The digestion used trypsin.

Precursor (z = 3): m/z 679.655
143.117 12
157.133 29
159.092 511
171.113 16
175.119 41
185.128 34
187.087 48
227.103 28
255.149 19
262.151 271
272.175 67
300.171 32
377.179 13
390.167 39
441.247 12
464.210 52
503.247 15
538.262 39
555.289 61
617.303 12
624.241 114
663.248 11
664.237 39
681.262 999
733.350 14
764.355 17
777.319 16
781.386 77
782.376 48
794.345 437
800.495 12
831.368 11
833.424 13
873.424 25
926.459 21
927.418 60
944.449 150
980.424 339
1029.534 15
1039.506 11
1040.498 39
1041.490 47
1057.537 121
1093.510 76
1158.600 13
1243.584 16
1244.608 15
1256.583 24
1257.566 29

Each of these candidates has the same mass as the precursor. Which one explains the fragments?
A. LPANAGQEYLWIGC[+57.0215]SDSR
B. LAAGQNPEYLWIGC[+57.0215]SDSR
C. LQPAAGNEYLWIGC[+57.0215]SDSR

B, peptide LAAGQNPEYLWIGC[+57.0215]SDSR. b and y ions with a match: 13 for A, 16 for B and 13 for C.

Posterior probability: 0.99
Fragment assignments: 681.262 = y6; 159.092 = W immonium; 794.345 = y7; 980.424 = y8; 262.151 = y2; 944.449 = b9; 1057.537 = b10; 624.241 = y5; 781.386 = b8; 1093.510 = y9; 272.175 = int(LW-CO); 555.289 = b6; 927.418 = b9-NH3; 464.210 = y4; 175.119 = y1; 1040.498 = b10-NH3; 390.167 = int(PEY); 538.262 = b6-NH3; 664.237 = y6-NH3; 185.128 = b2; 300.171 = int(LW); 157.133 = a2; 227.103 = int(PE); 1256.583 = y10; 764.355 = b8-NH3; 777.319 = y7-NH3; 171.113 = int(IG); 503.247 = int(PEYL); 1029.534 = a10; 377.179 = y3; 143.117 = int(IG-CO); 441.247 = b5; 663.248 = y6-H2O